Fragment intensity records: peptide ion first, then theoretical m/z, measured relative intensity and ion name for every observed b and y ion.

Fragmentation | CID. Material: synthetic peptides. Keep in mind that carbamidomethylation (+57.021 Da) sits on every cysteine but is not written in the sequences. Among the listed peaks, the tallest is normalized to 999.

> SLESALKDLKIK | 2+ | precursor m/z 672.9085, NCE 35
201.123 = 100 (b2)
260.197 = 260 (y2)
330.166 = 80 (b3)
365.211 = 10 (b7++)
372.753 = 60 (y6++)
388.292 = 100 (y3)
417.198 = 50 (b4)
429.295 = 50 (y7++)
464.813 = 20 (y8++)
488.235 = 140 (b5)
501.376 = 889 (y4)
508.329 = 569 (y9++)
543.314 = 100 (b10++)
572.850 = 689 (y10++)
599.856 = 999 (b11++)
601.319 = 220 (b6)
616.403 = 609 (y5)
629.392 = 130 (y11++)
729.414 = 60 (b7)
744.498 = 509 (y6)
844.441 = 939 (b8)
857.582 = 509 (y7)
928.619 = 220 (y8)
957.525 = 380 (b9)
1015.651 = 340 (y9)
1085.620 = 440 (b10)
1144.694 = 230 (y10)
1198.704 = 450 (b11)

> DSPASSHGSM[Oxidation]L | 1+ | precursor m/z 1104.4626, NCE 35
423.191 = 10 (y4)
560.250 = 230 (y5)
647.282 = 140 (y6)
682.279 = 220 (b7)
734.314 = 240 (y7)
739.301 = 170 (b8)
805.351 = 60 (y8)
826.333 = 320 (b9)
902.404 = 699 (y9)
973.368 = 270 (b10)
989.436 = 999 (y10)

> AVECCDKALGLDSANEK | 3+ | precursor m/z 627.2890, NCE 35
276.155 = 20 (y2)
300.155 = 20 (b3)
388.693 = 90 (y7++)
390.198 = 110 (y3)
417.204 = 80 (y8++)
460.186 = 40 (b4)
461.235 = 130 (y4)
467.691 = 130 (b8++)
473.746 = 190 (y9++)
509.264 = 20 (y10++)
524.234 = 579 (b9++)
548.267 = 340 (y5)
552.744 = 300 (b10++)
573.312 = 30 (y11++)
609.286 = 569 (b11++)
620.217 = 20 (b5)
663.294 = 879 (y6)
666.800 = 290 (b12++)
710.316 = 170 (b13++)
735.244 = 20 (b6)
745.834 = 110 (b14++)
776.378 = 240 (y7)
790.856 = 220 (y14++)
802.856 = 60 (b15++)
833.400 = 999 (y8)
855.377 = 729 (y15++)
863.339 = 40 (b7)
867.377 = 60 (b16++)
934.376 = 370 (b8)
946.484 = 60 (y9)
1017.521 = 10 (y10)
1047.460 = 140 (b9)
1104.481 = 120 (b10)

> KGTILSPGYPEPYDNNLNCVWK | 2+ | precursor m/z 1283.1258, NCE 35
432.261 = 10 (y3)
513.340 = 50 (b5)
572.306 = 30 (b11++)
592.291 = 30 (y4)
600.372 = 190 (b6)
697.424 = 30 (b7)
706.334 = 50 (y5)
754.446 = 20 (b8)
816.899 = 10 (b15++)
819.418 = 50 (y6)
873.920 = 10 (b16++)
906.406 = 20 (y14++)
917.509 = 460 (b9)
930.462 = 40 (b17++)
933.461 = 50 (y7)
934.917 = 10 (y15++)
983.444 = 160 (y16++)
987.484 = 30 (b18++)
1014.562 = 50 (b10)
1026.960 = 70 (y17++)
1047.504 = 539 (y8)
1067.499 = 40 (b19++)
1083.502 = 10 (y18++)
1117.033 = 60 (b20++)
1143.604 = 410 (b11)
1162.531 = 70 (y9)
1190.568 = 30 (y20++)
1210.073 = 100 (b21++)
1219.078 = 210 (y21++)
1240.657 = 70 (b12)
1403.721 = 70 (b13)
1422.647 = 460 (y11)
1518.747 = 529 (b14)
1551.690 = 40 (y12)
1632.790 = 60 (b15)
1648.742 = 909 (y13)
1746.833 = 60 (b16)
1811.806 = 80 (y14)
1859.917 = 60 (b17)
1868.827 = 140 (y15)
1965.880 = 999 (y16)
1973.960 = 70 (b18)

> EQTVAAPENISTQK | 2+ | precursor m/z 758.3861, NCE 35
258.108 = 20 (b2)
359.156 = 20 (b3)
376.219 = 20 (y3)
458.225 = 20 (b4)
463.251 = 70 (y4)
529.262 = 50 (b5)
576.335 = 20 (y5)
579.312 = 10 (y11++)
600.299 = 130 (b6)
629.836 = 10 (y12++)
690.378 = 30 (y6)
916.473 = 999 (y8)
987.511 = 430 (y9)
1053.521 = 30 (b10)
1058.548 = 470 (y10)
1157.616 = 60 (y11)
1258.664 = 80 (y12)
1369.659 = 10 (b13)

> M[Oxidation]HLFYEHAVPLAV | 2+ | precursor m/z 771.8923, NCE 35
285.102 = 20 (b2)
398.186 = 40 (b3)
399.260 = 330 (y4)
498.329 = 20 (y5)
499.769 = 30 (y9++)
523.232 = 50 (b8++)
545.254 = 20 (b4)
572.766 = 80 (b9++)
573.303 = 40 (y10++)
621.292 = 70 (b10++)
629.845 = 10 (y11++)
677.834 = 280 (b11++)
698.375 = 30 (y12++)
706.425 = 20 (y7)
708.317 = 70 (b5)
713.353 = 579 (b12++)
837.360 = 20 (b6)
974.419 = 10 (b7)
998.531 = 20 (y9)
1045.456 = 40 (b8)
1144.524 = 999 (b9)
1145.599 = 509 (y10)
1258.683 = 40 (y11)

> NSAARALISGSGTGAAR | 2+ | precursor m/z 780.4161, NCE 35
273.119 = 45 (b3)
344.156 = 30 (b4)
374.215 = 30 (y4)
399.235 = 30 (b8++)
471.262 = 15 (b10++)
475.262 = 30 (y5)
495.272 = 15 (y11++)
500.258 = 119 (b5)
514.778 = 30 (b11++)
530.791 = 30 (y12++)
532.284 = 60 (y6)
543.289 = 60 (b12++)
571.295 = 89 (b6)
593.812 = 75 (b13++)
608.841 = 75 (y13++)
619.316 = 75 (y7)
622.323 = 45 (b14++)
644.360 = 75 (y14++)
657.842 = 60 (b15++)
676.337 = 119 (y8)
679.879 = 75 (y15++)
684.379 = 104 (b7)
693.360 = 75 (b16++)
723.395 = 134 (y16++)
763.369 = 999 (y9)
797.463 = 149 (b8)
876.453 = 194 (y10)
884.495 = 60 (b9)
941.516 = 60 (b10)
989.537 = 194 (y11)
1028.548 = 45 (b11)
1060.575 = 298 (y12)
1085.570 = 75 (b12)
1186.617 = 30 (b13)
1243.639 = 30 (b14)
1287.713 = 15 (y14)
1314.676 = 45 (b15)
1358.750 = 30 (y15)
1385.713 = 134 (b16)

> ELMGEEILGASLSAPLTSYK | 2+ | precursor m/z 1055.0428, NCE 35
397.208 = 70 (y3)
431.196 = 10 (b4)
498.256 = 100 (y4)
560.238 = 40 (b5)
597.822 = 20 (y12++)
611.340 = 20 (y5)
654.364 = 10 (y13++)
689.281 = 60 (b6)
708.393 = 939 (y6)
775.427 = 20 (y15++)
779.430 = 789 (y7)
802.365 = 210 (b7)
839.949 = 10 (y16++)
866.462 = 809 (y8)
868.459 = 80 (y17++)
915.449 = 350 (b8)
933.979 = 100 (y18++)
972.471 = 170 (b9)
979.546 = 380 (y9)
1043.508 = 390 (b10)
1066.578 = 679 (y10)
1130.540 = 190 (b11)
1137.615 = 280 (y11)
1194.636 = 999 (y12)
1243.624 = 110 (b12)
1307.721 = 380 (y13)
1330.656 = 340 (b13)
1401.693 = 120 (b14)
1420.805 = 80 (y14)
1549.847 = 60 (y15)
1712.878 = 30 (b17)
1735.911 = 20 (y17)
1799.910 = 10 (b18)

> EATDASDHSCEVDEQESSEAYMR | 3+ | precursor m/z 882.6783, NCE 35
302.135 = 10 (b3)
306.159 = 180 (y2)
335.155 = 10 (y5++)
417.162 = 20 (b4)
457.678 = 30 (b9++)
469.223 = 410 (y3)
486.708 = 30 (y8++)
488.199 = 30 (b5)
537.693 = 20 (b10++)
540.260 = 460 (y4)
550.737 = 30 (y9++)
575.231 = 30 (b6)
602.215 = 90 (b11++)
615.259 = 40 (y10++)
651.749 = 90 (b12++)
669.302 = 310 (y5)
672.772 = 50 (y11++)
690.258 = 30 (b7)
709.262 = 180 (b13++)
722.306 = 90 (y12++)
756.334 = 519 (y6)
773.784 = 310 (b14++)
786.828 = 60 (y13++)
827.317 = 80 (b8)
837.813 = 420 (b15++)
843.367 = 999 (y7)
866.843 = 80 (y14++)
902.334 = 340 (b16++)
910.359 = 20 (y15++)
914.349 = 30 (b9)
945.850 = 280 (b17++)
972.409 = 609 (y8)
978.889 = 10 (y16++)
989.366 = 120 (b18++)
1036.402 = 120 (y17++)
1053.887 = 220 (b19++)
1074.379 = 70 (b10)
1079.918 = 50 (y18++)
1089.406 = 370 (b20++)
1100.468 = 230 (y9)
1115.437 = 120 (y19++)
1170.938 = 330 (b21++)
1172.950 = 100 (y20++)
1203.422 = 120 (b11)
1223.474 = 120 (y21++)
1229.510 = 130 (y10)
1236.458 = 260 (b22++)
1302.490 = 250 (b12)
1344.537 = 210 (y11)
1417.517 = 110 (b13)
1443.606 = 20 (y12)
1546.560 = 70 (b14)

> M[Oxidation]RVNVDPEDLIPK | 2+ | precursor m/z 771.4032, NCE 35
244.166 = 231 (y2)
357.250 = 42 (y3)
357.705 = 21 (y6++)
414.705 = 11 (b7++)
470.334 = 116 (y4)
479.227 = 21 (b8++)
513.279 = 21 (y9++)
517.255 = 32 (b4)
536.740 = 158 (b9++)
570.301 = 32 (y10++)
585.361 = 84 (y5)
593.282 = 137 (b10++)
616.324 = 74 (b5)
619.835 = 42 (y11++)
649.824 = 74 (b11++)
697.886 = 53 (y12++)
714.403 = 105 (y6)
731.350 = 715 (b6)
811.456 = 526 (y7)
926.483 = 32 (y8)
957.446 = 53 (b8)
1025.551 = 11 (y9)
1072.473 = 210 (b9)
1139.594 = 21 (y10)
1185.557 = 126 (b10)
1298.641 = 999 (b11)
1394.764 = 21 (y12)
1395.694 = 32 (b12)

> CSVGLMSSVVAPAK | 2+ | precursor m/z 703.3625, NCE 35
218.150 = 20 (y2)
248.070 = 50 (b2)
315.203 = 480 (y3)
347.138 = 140 (b3)
386.240 = 559 (y4)
404.160 = 60 (b4)
485.308 = 190 (y5)
517.244 = 180 (b5)
579.831 = 60 (y12++)
584.377 = 130 (y6)
623.347 = 20 (y13++)
648.284 = 160 (b6)
671.409 = 260 (y7)
735.316 = 50 (b7)
758.441 = 639 (y8)
822.348 = 40 (b8)
889.481 = 999 (y9)
921.417 = 70 (b9)
1002.565 = 400 (y10)
1020.485 = 340 (b10)
1059.587 = 789 (y11)
1091.522 = 350 (b11)
1158.655 = 250 (y12)
1188.575 = 10 (b12)
1245.687 = 10 (y13)
1259.612 = 40 (b13)